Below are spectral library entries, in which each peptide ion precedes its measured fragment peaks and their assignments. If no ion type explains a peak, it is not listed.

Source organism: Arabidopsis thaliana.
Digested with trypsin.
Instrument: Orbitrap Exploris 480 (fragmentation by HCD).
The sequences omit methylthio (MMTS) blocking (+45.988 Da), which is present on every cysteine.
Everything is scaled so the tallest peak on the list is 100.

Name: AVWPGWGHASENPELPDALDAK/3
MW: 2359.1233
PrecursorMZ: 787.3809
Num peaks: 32
129.1027 9 y(1)-H2O
130.0868 4 y(1)-NH3
143.1183 14 a(2)
147.1131 8 y(1)
159.0921 100 imm W
171.1135 7 b(2)
199.1084 4 internal PE-CO
213.0877 3 internal PD
218.1505 14 y(2)
227.1037 11 internal PE
284.1254 6 internal PDA
333.1781 6 y(3)
340.1881 4 internal PEL
357.1938 3 b(3)
365.1926 3 y(7) 2+
446.2643 3 y(4)
512.2356 12 internal PDALD
517.2986 9 y(5)
534.7833 5 y(10) 2+
535.2425 7 internal PGWGH
606.2832 7 internal PGWGHA
729.3790 52 y(7)
842.4619 15 y(8)
953.4983 3 y(9)-H2O
953.9570 4 y(18) 2+
971.5109 3 y(9)
993.9744 3 y(19)-NH3 2+
1002.4788 21 y(19) 2+
1068.5579 16 y(10)
1182.6039 3 y(11)
1183.6110 3 y(11) M+1
1292.5829 3 b(12)
Certainty: secure, 99%

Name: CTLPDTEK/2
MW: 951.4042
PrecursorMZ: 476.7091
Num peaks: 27
122.0094 8 a(1)
129.1025 5 y(1)-H2O
130.0867 2 y(1)-NH3
147.1131 6 y(1)
213.0873 7 internal PD
217.0821 1 internal DT
223.0574 27 a(2)
231.0975 2 internal TE
233.0418 17 b(2)-H2O
251.0525 21 b(2)
258.1455 5 y(2)-H2O
276.1565 4 y(2)
295.1458 12 y(5) 2+
296.1248 3 internal PDT-H2O
314.1351 8 internal PDT
346.1266 7 b(3)-H2O
351.6875 4 y(6) 2+
377.2040 20 y(3)
427.2192 2 internal TLPD
443.1781 13 b(4)-H2O
461.1901 5 b(4)
492.2311 10 y(4)
571.2721 8 y(5)-H2O
589.2837 100 y(5)
684.3577 4 y(6)-H2O
702.3681 33 y(6)
803.4156 4 y(7)
Certainty: secure, 99%